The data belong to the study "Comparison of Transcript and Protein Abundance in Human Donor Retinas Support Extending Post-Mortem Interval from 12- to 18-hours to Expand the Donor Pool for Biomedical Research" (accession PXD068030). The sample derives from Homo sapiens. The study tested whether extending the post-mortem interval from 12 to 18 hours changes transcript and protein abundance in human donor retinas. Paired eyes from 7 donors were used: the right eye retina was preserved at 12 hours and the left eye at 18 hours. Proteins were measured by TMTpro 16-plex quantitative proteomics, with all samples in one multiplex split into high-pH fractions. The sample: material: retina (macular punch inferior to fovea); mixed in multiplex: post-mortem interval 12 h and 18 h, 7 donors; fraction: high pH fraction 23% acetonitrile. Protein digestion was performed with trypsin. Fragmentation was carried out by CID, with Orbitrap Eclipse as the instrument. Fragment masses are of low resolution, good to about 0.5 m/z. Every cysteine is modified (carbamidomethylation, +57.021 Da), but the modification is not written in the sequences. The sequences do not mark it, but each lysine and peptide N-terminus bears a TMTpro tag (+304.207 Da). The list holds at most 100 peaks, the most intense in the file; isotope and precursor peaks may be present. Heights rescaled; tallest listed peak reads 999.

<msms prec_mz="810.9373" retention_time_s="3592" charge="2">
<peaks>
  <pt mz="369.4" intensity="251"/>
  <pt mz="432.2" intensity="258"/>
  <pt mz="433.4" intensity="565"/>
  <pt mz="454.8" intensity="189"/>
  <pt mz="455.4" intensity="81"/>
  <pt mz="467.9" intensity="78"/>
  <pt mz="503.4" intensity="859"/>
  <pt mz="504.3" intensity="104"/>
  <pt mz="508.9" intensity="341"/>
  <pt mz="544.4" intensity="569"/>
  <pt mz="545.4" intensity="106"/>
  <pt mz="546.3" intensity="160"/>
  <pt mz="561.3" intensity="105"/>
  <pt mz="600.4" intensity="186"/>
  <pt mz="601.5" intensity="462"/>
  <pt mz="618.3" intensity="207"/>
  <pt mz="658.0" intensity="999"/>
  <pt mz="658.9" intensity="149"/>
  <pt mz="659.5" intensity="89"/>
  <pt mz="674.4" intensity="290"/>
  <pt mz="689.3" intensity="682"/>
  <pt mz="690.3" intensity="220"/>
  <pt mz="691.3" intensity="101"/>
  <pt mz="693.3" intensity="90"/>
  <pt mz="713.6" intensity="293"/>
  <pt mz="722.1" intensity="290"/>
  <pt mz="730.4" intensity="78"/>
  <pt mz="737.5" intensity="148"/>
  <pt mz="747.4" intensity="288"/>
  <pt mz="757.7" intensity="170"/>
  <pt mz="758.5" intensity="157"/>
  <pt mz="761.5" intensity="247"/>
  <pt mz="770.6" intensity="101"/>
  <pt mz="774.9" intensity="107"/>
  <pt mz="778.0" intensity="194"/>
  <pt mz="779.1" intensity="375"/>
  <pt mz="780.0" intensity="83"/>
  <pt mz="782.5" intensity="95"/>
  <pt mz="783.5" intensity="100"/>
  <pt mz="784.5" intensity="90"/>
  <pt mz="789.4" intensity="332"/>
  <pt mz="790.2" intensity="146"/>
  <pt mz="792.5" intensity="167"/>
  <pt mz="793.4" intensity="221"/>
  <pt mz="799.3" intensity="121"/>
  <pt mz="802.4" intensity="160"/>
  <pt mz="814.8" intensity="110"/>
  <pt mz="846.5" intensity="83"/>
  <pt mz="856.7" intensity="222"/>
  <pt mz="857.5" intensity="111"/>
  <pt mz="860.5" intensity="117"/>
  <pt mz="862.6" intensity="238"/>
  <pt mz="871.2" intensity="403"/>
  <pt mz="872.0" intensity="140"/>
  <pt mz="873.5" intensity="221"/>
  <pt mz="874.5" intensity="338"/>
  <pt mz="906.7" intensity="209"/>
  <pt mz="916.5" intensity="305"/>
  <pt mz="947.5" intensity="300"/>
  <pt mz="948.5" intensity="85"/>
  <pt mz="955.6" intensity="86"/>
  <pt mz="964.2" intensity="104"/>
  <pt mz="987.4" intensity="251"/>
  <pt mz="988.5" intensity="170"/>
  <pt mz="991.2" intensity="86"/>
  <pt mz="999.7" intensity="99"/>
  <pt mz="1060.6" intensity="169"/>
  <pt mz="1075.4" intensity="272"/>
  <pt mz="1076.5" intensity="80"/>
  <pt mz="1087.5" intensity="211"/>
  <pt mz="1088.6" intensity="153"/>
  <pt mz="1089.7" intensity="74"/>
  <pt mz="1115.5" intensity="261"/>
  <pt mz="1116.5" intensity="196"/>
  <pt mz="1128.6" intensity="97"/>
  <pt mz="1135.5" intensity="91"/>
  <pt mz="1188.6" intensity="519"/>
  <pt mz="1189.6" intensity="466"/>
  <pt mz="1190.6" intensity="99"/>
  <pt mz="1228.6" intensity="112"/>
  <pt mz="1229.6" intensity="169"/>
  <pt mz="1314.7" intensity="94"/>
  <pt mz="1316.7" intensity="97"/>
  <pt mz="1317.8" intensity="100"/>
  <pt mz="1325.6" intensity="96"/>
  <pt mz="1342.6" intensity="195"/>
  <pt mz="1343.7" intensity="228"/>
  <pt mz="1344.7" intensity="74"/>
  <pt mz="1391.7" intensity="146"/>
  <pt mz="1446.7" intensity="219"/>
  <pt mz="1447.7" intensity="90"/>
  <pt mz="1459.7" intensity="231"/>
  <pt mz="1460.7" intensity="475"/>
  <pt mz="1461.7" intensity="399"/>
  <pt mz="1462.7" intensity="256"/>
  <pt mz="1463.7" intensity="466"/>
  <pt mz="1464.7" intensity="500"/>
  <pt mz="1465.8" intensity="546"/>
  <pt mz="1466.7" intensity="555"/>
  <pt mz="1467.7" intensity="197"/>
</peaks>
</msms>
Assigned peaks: 432.2 y(3), 561.3 y(4), 747.4 y(5), 860.5 y(6), 947.5 y(7), 1075.4 y(8), 1188.6 y(9), 433.4 b(1), 546.3 b(2), 674.4 b(3), 761.5 b(4), 874.5 b(5), 1060.6 b(6), 1317.8 b(8), 1446.7 b(9), 730.4 y(5)-NH3, 948.5 y(7)+i, 1076.5 y(8)+i, 1447.7 b(9)+i
Ranking:
1. QLQSIWEQER - firm, 99%
Mods: only the fixed ones
Theoretical neutral mass: 1619.8592 Da
Error: +0.5 ppm
Bond coverage: 9 of 9
Taxon: Homo sapiens
Observed mass: 1619.860 Da
Order taken from the database: none